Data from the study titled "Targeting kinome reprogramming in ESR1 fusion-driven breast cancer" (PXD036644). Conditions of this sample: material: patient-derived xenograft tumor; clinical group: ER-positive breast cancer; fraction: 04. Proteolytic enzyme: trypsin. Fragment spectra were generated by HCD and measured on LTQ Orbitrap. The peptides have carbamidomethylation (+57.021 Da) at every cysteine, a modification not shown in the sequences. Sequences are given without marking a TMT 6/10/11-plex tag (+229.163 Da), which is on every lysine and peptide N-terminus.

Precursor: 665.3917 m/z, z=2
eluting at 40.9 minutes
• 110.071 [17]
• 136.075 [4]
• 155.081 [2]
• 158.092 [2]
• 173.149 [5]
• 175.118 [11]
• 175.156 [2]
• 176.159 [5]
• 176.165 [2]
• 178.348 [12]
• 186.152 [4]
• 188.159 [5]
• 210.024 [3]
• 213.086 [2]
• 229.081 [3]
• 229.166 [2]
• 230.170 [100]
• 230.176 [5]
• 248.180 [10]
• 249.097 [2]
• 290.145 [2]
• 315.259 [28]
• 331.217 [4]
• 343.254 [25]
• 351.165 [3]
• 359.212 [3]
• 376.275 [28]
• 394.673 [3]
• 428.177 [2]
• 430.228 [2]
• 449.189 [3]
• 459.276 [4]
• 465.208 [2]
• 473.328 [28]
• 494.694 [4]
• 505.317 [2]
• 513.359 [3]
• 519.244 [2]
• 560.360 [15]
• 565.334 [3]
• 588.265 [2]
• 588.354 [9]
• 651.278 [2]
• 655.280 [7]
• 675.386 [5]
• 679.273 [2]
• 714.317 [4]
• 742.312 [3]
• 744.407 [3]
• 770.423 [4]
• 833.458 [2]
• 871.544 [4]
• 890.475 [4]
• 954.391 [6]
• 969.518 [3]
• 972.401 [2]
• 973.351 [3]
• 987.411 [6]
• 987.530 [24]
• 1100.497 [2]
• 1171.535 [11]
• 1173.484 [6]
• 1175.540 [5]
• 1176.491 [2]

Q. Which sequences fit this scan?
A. {"IPGGTDSPK": "99%"}

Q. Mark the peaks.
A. 230.170 [cleaved tag]; 376.275 [y1]; 315.259 [a1]; 473.328 [y2]; 343.254 [b1]; 987.530 [y8]; 560.360 [y3]; 675.386 [y4]; 890.475 [y7]; 770.423 [b6]; 969.518 [y8-H2O]; 428.177 [internal PGGTD]; 833.458 [y6]